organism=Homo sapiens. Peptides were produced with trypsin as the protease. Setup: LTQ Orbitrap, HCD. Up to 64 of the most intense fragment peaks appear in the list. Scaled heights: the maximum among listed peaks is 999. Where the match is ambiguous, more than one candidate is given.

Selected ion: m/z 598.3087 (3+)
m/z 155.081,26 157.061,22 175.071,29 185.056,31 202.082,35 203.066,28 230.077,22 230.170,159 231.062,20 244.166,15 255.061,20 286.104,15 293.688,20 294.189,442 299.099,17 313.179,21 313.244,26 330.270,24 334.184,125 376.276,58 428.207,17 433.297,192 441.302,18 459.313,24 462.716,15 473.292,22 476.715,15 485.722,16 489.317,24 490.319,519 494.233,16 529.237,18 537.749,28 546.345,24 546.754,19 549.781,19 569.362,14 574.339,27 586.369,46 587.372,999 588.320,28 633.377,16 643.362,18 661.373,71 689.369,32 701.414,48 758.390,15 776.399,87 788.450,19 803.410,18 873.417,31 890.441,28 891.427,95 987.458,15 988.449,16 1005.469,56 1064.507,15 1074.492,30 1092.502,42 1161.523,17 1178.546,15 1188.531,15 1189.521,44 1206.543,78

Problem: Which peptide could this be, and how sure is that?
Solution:
* DSTK[TMT6plex]DDNSNPGGK[TMT6plex] (99%)

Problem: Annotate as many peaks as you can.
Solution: y_1 +K[TMT6plex] = 376.28, y_2 +G = 433.30, y_3 +G = 490.32, y_4 +P = 587.37, y_4²⁺ = 294.19, y_5 +N = 701.41, y_6 +S = 788.45, b_2 +DS = 203.07, b_4 +TK[TMT6plex] = 661.37, b_5 +D = 776.40, b_6 +D = 891.43, b_7 +N = 1005.47, b_8 +S = 1092.50, b_8²⁺ = 546.75, b_9 +N = 1206.54, y_3-NH3 = 473.29, y_4-H2O = 569.36, b_2-H2O = 185.06, b_3-H2O = 286.10, b_4-H2O = 643.36, b_5-H2O = 758.39, b_6-H2O = 873.42, b_7-H2O = 987.46, b_7-NH3 = 988.45, b_7-H2O²⁺ = 494.23, b_8-H2O = 1074.49, b_8-H2O²⁺ = 537.75, b_9-H2O = 1188.53, b_9-NH3 = 1189.52, a_2 = 175.07, a_4 = 633.38, a_8 = 1064.51, a_9 = 1178.55, internal PG = 155.08, internal NS = 202.08, internal DN = 230.08, internal DD = 231.06, internal TK[TMT6plex]-H2O = 441.30, internal TK[TMT6plex] = 459.31, internal STK[TMT6plex] = 546.35, internal TK[TMT6plex]D = 574.34, internal K[TMT6plex]DD = 588.32, internal TK[TMT6plex]DD = 689.37, tag ion = 230.17

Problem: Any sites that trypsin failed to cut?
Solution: Missed cleavages: 1; C-terminal to K4.